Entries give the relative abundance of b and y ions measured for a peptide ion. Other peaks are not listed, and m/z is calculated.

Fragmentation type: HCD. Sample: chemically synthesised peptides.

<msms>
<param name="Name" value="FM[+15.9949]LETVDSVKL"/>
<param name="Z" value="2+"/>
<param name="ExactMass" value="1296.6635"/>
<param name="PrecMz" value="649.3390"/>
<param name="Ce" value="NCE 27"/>
<mz_array>132.102 260.197 295.111 359.265 408.195 446.297 537.238 561.324 575.805 638.285 660.393 737.354 761.440 852.381 890.483 939.413 1003.567 1038.481 1150.602</mz_array>
<intensity_array>3 26 74 3 18 9 10 12 13 3 9 3 26 3 37 2 100 3 5</intensity_array>
<ion>"y1+" "y2+" "b2+" "y3+" "b3+" "y4+" "b4+" "y5+" "y10++" "b5+" "y6+" "b6+" "y7+" "b7+" "y8+" "b8+" "y9+" "b9+" "y10+"</ion>
</msms>

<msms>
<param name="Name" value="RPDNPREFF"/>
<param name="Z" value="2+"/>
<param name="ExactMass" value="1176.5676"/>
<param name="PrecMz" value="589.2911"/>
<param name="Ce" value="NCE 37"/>
<mz_array>166.086 254.161 313.155 368.696 369.188 433.217 483.231 506.752 511.241 580.284 598.298 695.351 809.394 924.421 1021.474</mz_array>
<intensity_array>24 28 14 22 86 15 47 10 7 22 8 32 100 27 61</intensity_array>
<ion>"y1+" "b2+" "y2+" "b6++" "b3+" "b7++" "b4+" "b8++" "y8++" "b5+" "y4+" "y5+" "y6+" "y7+" "y8+"</ion>
</msms>

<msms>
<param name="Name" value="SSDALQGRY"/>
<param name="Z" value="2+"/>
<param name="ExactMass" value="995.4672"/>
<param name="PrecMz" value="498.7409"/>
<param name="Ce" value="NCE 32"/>
<mz_array>175.071 182.081 262.135 290.098 318.677 338.182 354.195 361.135 395.204 408.204 474.219 523.262 636.346 707.383 815.401 822.410 909.442</mz_array>
<intensity_array>26 6 1 48 4 2 1 27 52 1 4 100 78 55 3 67 7</intensity_array>
<ion>"b2+" "y1+" "y4++" "b3+" "y5++" "y2+" "y6++" "b4+" "y3+" "b8++" "b5+" "y4+" "y5+" "y6+" "b8+" "y7+" "y8+"</ion>
</msms>

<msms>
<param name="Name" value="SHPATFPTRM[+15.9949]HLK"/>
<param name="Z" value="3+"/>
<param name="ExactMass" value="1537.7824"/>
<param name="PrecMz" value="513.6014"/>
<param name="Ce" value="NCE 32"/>
<mz_array>147.113 225.098 260.197 322.151 393.188 397.256 449.750 494.236 523.284 544.291 573.808 609.327 640.304 641.304 657.853 700.392 801.440 898.493 1045.561 1146.609 1217.646</mz_array>
<intensity_array>5 100 5 1 1 1 3 1 2 1 6 5 2 1 83 1 1 9 2 2 1</intensity_array>
<ion>"y1+" "b2+" "y2+" "b3+" "b4+" "y3+" "y7++" "b5+" "y8++" "y4+" "y9++" "y10++" "b11++" "b6+" "y11++" "y5+" "y6+" "y7+" "y8+" "y9+" "y10+"</ion>
</msms>

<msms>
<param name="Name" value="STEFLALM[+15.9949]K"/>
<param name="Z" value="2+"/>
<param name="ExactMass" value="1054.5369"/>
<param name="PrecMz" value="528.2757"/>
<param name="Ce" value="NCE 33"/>
<mz_array>147.113 189.087 294.148 296.180 318.130 369.715 407.232 465.198 478.269 591.353 738.422 867.464 968.512</mz_array>
<intensity_array>18 67 84 4 28 2 58 6 100 77 80 62 2</intensity_array>
<ion>"y1+" "b2+" "y2+" "y5++" "b3+" "y6++" "y3+" "b4+" "y4+" "y5+" "y6+" "y7+" "y8+"</ion>
</msms>

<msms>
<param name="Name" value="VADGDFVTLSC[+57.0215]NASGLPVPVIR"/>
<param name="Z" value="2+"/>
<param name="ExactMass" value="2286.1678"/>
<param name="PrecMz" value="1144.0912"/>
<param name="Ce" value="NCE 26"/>
<mz_array>175.119 458.188 484.324 605.257 680.445 704.325 805.373 850.551 918.457 937.583 1008.620 1122.663 1282.694 1369.726 1482.810 1583.857 1607.737</mz_array>
<intensity_array>14 13 87 33 100 20 9 18 12 30 13 28 19 65 28 45 13</intensity_array>
<ion>"y1+" "b5+" "y4+" "b6+" "y6+" "b7+" "b8+" "y8+" "b9+" "y9+" "y10+" "y11+" "y12+" "y13+" "y14+" "y15+" "b16+"</ion>
</msms>

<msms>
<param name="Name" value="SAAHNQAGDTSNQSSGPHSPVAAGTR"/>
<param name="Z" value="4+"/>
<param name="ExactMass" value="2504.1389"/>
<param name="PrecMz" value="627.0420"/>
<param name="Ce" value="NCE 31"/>
<mz_array>159.076 175.119 230.114 305.141 333.188 336.195 340.659 367.172 369.170 404.225 426.683 475.262 477.207 481.215 496.767 525.278 551.936 568.794 577.745 609.274 609.286 612.310 641.774 671.383 676.339 680.311 733.361 737.333 758.416 776.877 827.401 852.359 884.914 895.474 913.425 948.943 953.407 992.527 1040.439 1049.549 1136.581 1154.482</mz_array>
<intensity_array>11 5 2 12 7 6 8 8 4 12 16 19 21 9 7 20 3 29 6 36 36 100 7 39 31 23 67 16 23 46 18 26 6 4 20 4 8 3 4 5 3 4</intensity_array>
<ion>"b2+" "y1+" "b3+" "b6++" "y3+" "y7++" "b7++" "b4+" "b8++" "y4+" "b9++" "y5+" "b10++" "b5+" "y10++" "y11++" "y17+++" "y12++" "b12++" "b6+" "y19+++" "y13++" "b13++" "y7+" "y14++" "b7+" "y15++" "b8+" "y8+" "y16++" "y17++" "b9+" "y18++" "y9+" "y19++" "y20++" "b10+" "y10+" "b11+" "y11+" "y12+" "b12+"</ion>
</msms>

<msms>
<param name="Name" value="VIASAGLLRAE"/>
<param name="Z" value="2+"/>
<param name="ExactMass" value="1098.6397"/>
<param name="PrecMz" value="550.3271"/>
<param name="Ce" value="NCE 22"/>
<mz_array>148.060 213.160 219.098 284.197 301.187 365.216 371.229 375.199 408.732 441.282 442.266 444.251 476.801 488.283 499.287 500.793 601.367 612.372 658.388 725.456 729.425 816.457 881.557 887.495 952.594 1000.579</mz_array>
<intensity_array>5 100 11 32 1 2 12 15 2 9 12 15 5 15 4 5 5 4 33 2 11 19 4 61 1 1</intensity_array>
<ion>"y1+" "b2+" "y2+" "b3+" "y5++" "y7++" "b4+" "y3+" "y8++" "b9++" "b5+" "y9++" "b10++" "y4+" "b6+" "y10++" "y5+" "b7+" "y6+" "b8+" "y7+" "y8+" "b9+" "y9+" "b10+" "y10+"</ion>
</msms>

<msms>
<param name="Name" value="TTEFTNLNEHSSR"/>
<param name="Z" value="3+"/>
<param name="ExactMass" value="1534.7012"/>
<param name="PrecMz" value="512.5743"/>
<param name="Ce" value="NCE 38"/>
<mz_array>203.103 243.625 262.151 308.146 332.145 349.183 365.167 421.709 478.731 486.242 529.255 580.261 594.270 602.789 615.284 667.310 694.304 729.327 807.388 842.411 956.454 1050.474 1057.502 1204.571</mz_array>
<intensity_array>67 9 18 2 6 59 10 19 21 75 24 2 9 11 42 2 3 100 1 43 41 1 29 4</intensity_array>
<ion>"b2+" "y4++" "y2+" "y5++" "b3+" "y3+" "y6++" "y7++" "y8++" "y4+" "y9++" "b5+" "b10++" "y10++" "y5+" "y11++" "b6+" "y6+" "b7+" "y7+" "y8+" "b9+" "y9+" "y10+"</ion>
</msms>

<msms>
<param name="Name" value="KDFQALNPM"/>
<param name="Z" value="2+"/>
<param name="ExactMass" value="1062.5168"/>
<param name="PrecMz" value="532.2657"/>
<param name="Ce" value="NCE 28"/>
<mz_array>150.058 244.129 247.111 260.132 295.650 352.192 361.154 409.214 457.740 474.238 519.256 545.275 590.293 673.334 703.377 817.420 820.402</mz_array>
<intensity_array>1 1 100 1 1 1 9 3 2 1 3 1 7 1 13 36 1</intensity_array>
<ion>"y1+" "b2+" "y2+" "b4++" "b5++" "b6++" "y3+" "b7++" "b8++" "y4+" "b4+" "y5+" "b5+" "y6+" "b6+" "b7+" "y7+"</ion>
</msms>

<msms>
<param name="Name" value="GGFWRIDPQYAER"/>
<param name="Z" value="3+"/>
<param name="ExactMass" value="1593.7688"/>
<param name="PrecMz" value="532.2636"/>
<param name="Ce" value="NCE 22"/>
<mz_array>115.050 175.119 262.119 269.635 302.653 304.162 333.664 359.195 375.199 382.190 416.709 439.704 448.198 465.235 496.246 529.264 538.262 574.296 604.299 610.796 646.315 666.321 667.336 710.836 717.383 740.870 763.373 769.381 832.410 878.400 929.463 991.484 1057.521</mz_array>
<intensity_array>3 3 8 7 2 4 1 2 29 100 20 6 2 6 1 29 67 15 6 10 2 13 62 1 7 11 29 1 50 3 2 1 7</intensity_array>
<ion>"b2+" "y1+" "b3+" "y4++" "b5++" "y2+" "y5++" "b6++" "y3+" "y6++" "b7++" "y7++" "b4+" "b8++" "y8++" "b9++" "y4+" "y9++" "b5+" "b10++" "b11++" "y5+" "y10++" "b12++" "b6+" "y11++" "y6+" "y12++" "b7+" "y7+" "b8+" "y8+" "b9+"</ion>
</msms>

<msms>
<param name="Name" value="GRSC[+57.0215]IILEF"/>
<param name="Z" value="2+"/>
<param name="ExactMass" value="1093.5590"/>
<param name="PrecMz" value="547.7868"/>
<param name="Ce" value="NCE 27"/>
<mz_array>166.086 287.642 295.129 344.184 400.726 408.213 461.193 465.247 574.277 687.361 800.445 929.487</mz_array>
<intensity_array>88 5 14 17 11 6 3 6 28 85 100 80</intensity_array>
<ion>"y1+" "b5++" "y2+" "b6++" "b7++" "y3+" "b4+" "b8++" "b5+" "b6+" "b7+" "b8+"</ion>
</msms>